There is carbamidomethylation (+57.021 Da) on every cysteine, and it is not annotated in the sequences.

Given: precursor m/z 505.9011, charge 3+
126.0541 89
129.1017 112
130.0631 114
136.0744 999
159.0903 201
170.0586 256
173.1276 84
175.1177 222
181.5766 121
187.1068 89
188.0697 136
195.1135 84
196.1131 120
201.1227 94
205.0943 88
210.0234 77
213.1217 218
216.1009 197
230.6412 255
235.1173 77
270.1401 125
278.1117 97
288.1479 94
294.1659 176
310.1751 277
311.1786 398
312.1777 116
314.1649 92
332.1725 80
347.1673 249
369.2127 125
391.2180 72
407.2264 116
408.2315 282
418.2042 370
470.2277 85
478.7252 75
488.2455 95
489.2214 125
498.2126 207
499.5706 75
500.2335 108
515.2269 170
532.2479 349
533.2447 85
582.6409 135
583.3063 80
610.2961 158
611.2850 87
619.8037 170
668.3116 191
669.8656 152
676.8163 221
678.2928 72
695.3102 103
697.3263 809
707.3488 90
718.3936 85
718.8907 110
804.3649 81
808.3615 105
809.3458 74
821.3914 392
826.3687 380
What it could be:
1) YNTRATNYNAGDR: almost certain, 99%
PTMs: none; Elemental formula: C62H94N22O23; Mass error: -3.1 ppm; Intensity explained: 36%; Backbone bonds with an ion: 8 of 12; Protein: Lysozyme C (LYZ, P61626); Protein's organism: Homo sapiens; Observed mass: 1514.681 Da; Order not fixed by the main ion series: T3-T6, G11-D12
Peak annotations: {"136.0744": "immonium Y", "175.1177": "y1", "278.1117": "b2", "347.1673": "y3", "418.2042": "y4", "500.2335": "p-17(3+)", "515.2269": "y5-17", "532.2479": "y5", "611.2850": "y11-17(2+)", "619.8037": "y11(2+)", "668.3116": "y12-17(2+)", "676.8163": "y12(2+)", "678.2928": "y6-17", "695.3102": "y6", "707.3488": "b6", "804.3649": "b7-17", "809.3458": "y7", "821.3914": "b7"}

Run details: Sampled organism(s): Homo sapiens. Experimental condition: material: tear fluid; extract: endogenous peptides (10 kDa filtrate). The peptides under study were measured in the absence of a protease digestion step. MS2 spectra: HCD, acquired on Orbitrap Eclipse.